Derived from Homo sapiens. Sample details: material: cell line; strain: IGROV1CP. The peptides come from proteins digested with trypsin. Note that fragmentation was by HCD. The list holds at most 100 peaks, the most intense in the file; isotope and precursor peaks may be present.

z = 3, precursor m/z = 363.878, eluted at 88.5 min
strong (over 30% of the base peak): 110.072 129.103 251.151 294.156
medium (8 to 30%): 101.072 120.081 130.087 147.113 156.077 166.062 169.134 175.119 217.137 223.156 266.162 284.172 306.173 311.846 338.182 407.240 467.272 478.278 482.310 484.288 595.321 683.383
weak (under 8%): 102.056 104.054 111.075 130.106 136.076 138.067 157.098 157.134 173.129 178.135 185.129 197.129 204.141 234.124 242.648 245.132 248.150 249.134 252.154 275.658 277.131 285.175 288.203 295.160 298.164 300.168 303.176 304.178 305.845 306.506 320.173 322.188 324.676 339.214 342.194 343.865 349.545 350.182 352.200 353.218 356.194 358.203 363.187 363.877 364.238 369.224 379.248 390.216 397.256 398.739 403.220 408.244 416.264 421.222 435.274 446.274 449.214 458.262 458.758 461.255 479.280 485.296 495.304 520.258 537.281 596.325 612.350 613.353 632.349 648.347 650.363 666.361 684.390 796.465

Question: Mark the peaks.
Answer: 147.11 (y1 +K), 284.17 (y2 +H), 397.26 (y3 +L), 484.29 (y4 +S), 242.65 (y4^2), 612.35 (y5 +Q), 683.38 (y6 +A), 342.19 (y6^2), 796.47 (y7 +L), 398.74 (y7^2), 467.27 (y8^2 +H), 311.85 (y8^3), 157.10 (b1 +[Carbamyl]-I), 294.16 (b2 +H), 407.24 (b3 +L), 478.28 (b4 +A), 130.09 (y1-17), 595.32 (y5-17), 298.16 (y5-17^2), 666.36 (y6-17), 458.26 (y8-18^2), 458.76 (y8-17^2), 338.18 (b6-18^2), 129.10 (a1), 266.16 (a2), 379.25 (a3), 358.20 (p-17^3), 363.88 (p^3), 157.13 (LA-28 internal), 185.13 (LA internal), 223.16 (HL-28 internal), 251.15 (HL internal), 322.19 (HLA internal), 101.07 (immonium Q), 110.07 (immonium H), 111.08 (immonium H M+1), 130.11 (a1 M+1), 252.15 (HL internal M+1), 285.18 (y2 M+1), 295.16 (b2 M+1), 408.24 (b3 M+1), 479.28 (b4 M+1), 485.30 (y4 M+1), 596.33 (y5-17 M+1), 684.39 (y6 M+1)

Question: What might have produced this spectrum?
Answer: {"[Carbamyl]-IHLAQSLHK": "almost certain, 99%"}